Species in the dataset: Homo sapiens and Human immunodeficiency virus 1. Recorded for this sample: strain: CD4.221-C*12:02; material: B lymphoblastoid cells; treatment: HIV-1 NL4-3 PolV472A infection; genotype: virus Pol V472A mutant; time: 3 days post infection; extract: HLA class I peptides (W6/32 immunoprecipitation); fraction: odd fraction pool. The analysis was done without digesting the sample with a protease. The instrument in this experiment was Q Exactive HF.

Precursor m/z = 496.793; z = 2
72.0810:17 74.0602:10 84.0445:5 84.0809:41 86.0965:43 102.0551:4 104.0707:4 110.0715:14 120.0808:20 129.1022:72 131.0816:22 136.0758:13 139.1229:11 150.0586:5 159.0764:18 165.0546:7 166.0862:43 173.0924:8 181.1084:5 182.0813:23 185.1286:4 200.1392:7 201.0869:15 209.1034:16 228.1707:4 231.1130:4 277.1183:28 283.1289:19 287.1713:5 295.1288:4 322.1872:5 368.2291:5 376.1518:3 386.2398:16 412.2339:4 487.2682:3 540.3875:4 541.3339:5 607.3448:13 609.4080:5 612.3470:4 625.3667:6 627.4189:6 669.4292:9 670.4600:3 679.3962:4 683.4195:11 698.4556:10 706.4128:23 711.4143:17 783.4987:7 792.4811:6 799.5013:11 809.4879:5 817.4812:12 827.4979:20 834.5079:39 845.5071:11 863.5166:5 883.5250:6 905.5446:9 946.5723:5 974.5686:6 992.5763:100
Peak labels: imm. V 72.0810, imm. E-H2O 84.0445, imm. K-NH3 84.0809, imm. L/I 86.0965, imm. E 102.0551, imm. F 120.0808, a2 131.0816, b2 159.0764, y1 166.0862, int. AE-CO 173.0924, int. IA 185.1286, int. AK 200.1392, int. AE 201.0869, int. KV 228.1707, y2-H2O 277.1183, b3 287.1713, y2 295.1288, b4-H2O 368.2291, b4 386.2398, y5 607.3448, b6-H2O 609.4080, b6 627.4189, a7 670.4600, b7 698.4556, y6 706.4128, a8 799.5013, b8-H2O 809.4879, y7-NH3 817.4812, b8 827.4979, y7 834.5079, y8 905.5446, precursor 992.5763
Suggested sequence: SAKVKIAEF (firm)
Modified residues: none
Elemental formula: C46H77N11O13
Backbone bonds with an ion: 7 of 8
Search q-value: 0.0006
Protein: Gamma-tubulin complex component 2 (TUBGCP2, Q9BSJ2)
Position in protein: 48-56
Species: Homo sapiens
Measured neutral mass: 991.571 Da
Residues whose order the peaks leave open: K5-I6